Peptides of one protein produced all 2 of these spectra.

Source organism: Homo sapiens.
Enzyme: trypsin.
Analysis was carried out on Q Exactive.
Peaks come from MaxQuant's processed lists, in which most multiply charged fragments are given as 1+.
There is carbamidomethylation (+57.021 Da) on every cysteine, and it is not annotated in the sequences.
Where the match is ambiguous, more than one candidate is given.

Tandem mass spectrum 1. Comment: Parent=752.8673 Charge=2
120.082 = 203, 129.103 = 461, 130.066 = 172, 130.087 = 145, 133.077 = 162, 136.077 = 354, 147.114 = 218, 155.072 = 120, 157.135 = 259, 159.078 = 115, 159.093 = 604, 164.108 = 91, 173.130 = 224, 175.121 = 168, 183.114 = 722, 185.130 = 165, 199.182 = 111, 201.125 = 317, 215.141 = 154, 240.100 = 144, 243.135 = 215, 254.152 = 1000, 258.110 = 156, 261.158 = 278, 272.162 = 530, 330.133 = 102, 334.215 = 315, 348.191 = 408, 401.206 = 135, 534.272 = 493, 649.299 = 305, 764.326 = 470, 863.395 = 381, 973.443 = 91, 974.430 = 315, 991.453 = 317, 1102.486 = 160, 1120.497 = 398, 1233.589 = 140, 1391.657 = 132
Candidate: ISALEQVDDWSNK
Match probability: 0.99
Also possible: nothing close
What each peak is: y1 = 147.114, y2 = 261.158, y3 = 348.191, y4 = 534.272, y5 = 649.299, y6 = 764.326, y7 = 863.395, y8 = 991.453, y9 = 1120.497, y10 = 1233.589, y12 = 1391.657, b2 = 201.125, b3 = 272.162, y1-H2O = 129.103, y1-NH3 = 130.087, y8-H2O = 973.443, y8-NH3 = 974.430, y9-H2O = 1102.486, b2-H2O = 183.114, b3-H2O = 254.152, a2 = 173.130, int AL-CO = 157.135, int SA = 159.078, int AL = 185.130, int LE-CO = 215.141, int EQ-H2O = 240.100, int LE = 243.135, int EQ = 258.110, int VDD = 330.133, int SALE = 401.206, Imm-W = 159.093

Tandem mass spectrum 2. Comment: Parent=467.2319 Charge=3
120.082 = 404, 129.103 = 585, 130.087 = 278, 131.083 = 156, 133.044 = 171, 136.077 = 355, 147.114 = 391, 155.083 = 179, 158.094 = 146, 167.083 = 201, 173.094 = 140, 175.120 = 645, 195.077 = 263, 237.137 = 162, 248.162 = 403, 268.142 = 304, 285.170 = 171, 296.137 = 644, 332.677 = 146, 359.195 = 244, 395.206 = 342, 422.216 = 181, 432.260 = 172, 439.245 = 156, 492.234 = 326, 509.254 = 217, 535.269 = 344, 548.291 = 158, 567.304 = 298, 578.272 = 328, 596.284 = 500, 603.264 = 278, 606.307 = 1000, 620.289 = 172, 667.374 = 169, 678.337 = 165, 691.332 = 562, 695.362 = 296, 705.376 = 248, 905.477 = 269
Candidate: SAHVNSLAQDETK
Match probability: 0.99
Also possible: nothing close
What each peak is: y1 = 147.114, y2 = 248.162, y4 = 492.234, y5 = 620.289, y6 = 691.332, b3 = 296.137, b4 = 395.206, b5 = 509.254, b6 = 596.284, y1-H2O = 129.103, y1-NH3 = 130.087, y3-H2O = 359.195, y5-NH3 = 603.264, b6-H2O = 578.272, a2 = 131.083, a3 = 268.142, int HV = 237.137, int AHVN = 422.216

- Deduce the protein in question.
  Golgin subfamily A member 4 (GOLGA4, Q13439).